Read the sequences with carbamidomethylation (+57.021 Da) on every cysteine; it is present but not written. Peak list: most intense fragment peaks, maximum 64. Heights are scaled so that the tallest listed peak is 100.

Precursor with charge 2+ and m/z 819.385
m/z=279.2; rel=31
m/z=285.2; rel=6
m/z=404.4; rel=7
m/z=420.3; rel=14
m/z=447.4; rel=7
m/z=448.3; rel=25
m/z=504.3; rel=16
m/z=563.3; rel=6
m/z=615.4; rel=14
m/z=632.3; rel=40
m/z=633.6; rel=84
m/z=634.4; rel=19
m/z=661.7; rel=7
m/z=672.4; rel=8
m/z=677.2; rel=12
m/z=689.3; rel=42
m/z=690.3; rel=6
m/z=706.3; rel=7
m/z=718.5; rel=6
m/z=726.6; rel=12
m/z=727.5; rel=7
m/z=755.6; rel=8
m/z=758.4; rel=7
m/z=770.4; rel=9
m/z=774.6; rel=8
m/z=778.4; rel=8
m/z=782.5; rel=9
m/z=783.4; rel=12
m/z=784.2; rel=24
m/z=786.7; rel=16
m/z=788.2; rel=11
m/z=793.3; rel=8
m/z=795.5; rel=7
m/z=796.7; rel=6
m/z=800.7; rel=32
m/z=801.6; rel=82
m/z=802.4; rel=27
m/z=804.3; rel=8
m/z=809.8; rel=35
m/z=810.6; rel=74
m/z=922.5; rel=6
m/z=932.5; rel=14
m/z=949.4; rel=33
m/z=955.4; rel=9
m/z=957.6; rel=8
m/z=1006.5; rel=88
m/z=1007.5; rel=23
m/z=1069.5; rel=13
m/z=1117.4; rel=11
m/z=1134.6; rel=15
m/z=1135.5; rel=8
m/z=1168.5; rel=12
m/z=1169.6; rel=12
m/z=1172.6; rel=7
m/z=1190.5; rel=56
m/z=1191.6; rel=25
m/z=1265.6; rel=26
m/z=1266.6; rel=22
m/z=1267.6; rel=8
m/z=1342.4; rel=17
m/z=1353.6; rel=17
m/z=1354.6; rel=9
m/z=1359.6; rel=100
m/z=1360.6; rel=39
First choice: VANYPSPGYGQGPAPY
Estimated probability: 0.99
Modifications: none
Monoisotopic mass: 1636.7522 Da
Intensity explained: 54%
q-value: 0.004
Peptide ends: one end was not made by the enzyme
Assignments: y2 279.2, b3 285.2, a4 420.3, y4 447.4, b4 448.3, y5 504.3, b6-NH3 or y6-NH3 615.4, y6 or b6 632.3, y7-NH3 672.4, y7 689.3, y7 13C 690.3, a8 758.4, p-H2O++ 810.6, b9-NH3 932.5, b9 949.4, y10 1006.5, y10 13C 1007.5, b11 1134.6, b11 13C 1135.5, y12-H2O 1172.6, y12 1190.5, b12 1191.6, y13 1353.6, y13 13C 1354.6, b14 1359.6, b14 13C 1360.6

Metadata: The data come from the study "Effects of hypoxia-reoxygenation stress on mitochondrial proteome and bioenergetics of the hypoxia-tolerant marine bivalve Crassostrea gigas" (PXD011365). This sample is of Magallana gigas origin. Digest: trypsin. Fragmentation method: CID. MS2 resolution: low (0.5 m/z tolerance).